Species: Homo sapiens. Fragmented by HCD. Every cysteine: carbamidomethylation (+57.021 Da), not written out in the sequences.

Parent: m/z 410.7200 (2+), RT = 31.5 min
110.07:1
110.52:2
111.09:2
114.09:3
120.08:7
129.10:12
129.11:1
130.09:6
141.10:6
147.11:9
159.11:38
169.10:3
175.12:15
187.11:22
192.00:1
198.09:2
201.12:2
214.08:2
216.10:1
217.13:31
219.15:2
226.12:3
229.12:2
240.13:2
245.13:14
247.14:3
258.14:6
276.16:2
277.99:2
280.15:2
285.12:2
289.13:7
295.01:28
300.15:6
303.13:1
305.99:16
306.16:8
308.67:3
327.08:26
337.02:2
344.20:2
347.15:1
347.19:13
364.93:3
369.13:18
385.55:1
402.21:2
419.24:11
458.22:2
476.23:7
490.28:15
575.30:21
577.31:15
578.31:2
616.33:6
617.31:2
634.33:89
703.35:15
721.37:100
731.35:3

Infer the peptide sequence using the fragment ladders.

For precursor m/z 410.7200 and charge 2+: neutral mass 819.425 Da.

y-ion ladder, read starting at the C-terminus, from H2O plus a proton (19.018):
y1 175.12: +156.10 = R
y2 306.16: +131.04 = M
y3 419.24: +113.08 = L/I
y4 490.28: +71.04 = A
y5 577.31: +87.03 = S
y6 634.33: +57.02 = G
y7 721.37: +87.04 = S
What remains between the final y ion and the whole peptide (MH+)? 99.06 = V

Matched to VSGSAIMR, 819.427 Da calc. The ladders do not distinguish L from I.

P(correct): 99%
Ions assigned:
- y7, 721.37
- y6, 634.33
- a2, 159.11
- b2, 187.11
- y7-H2O, 703.35
- y1, 175.12
- y5, 577.31
- y4, 490.28
- y3, 419.24
- y2, 306.16
- y2-NH3, 289.13
- y6-H2O, 616.33
- b2-H2O, 169.10
- b3-H2O, 226.12
- y6-H2O++, 308.67
- GSA-H2O internal, 198.09
- y5-H2O++, 280.15
- y6-NH3, 617.31
- SGSA internal, 303.13
- GSA internal, 216.10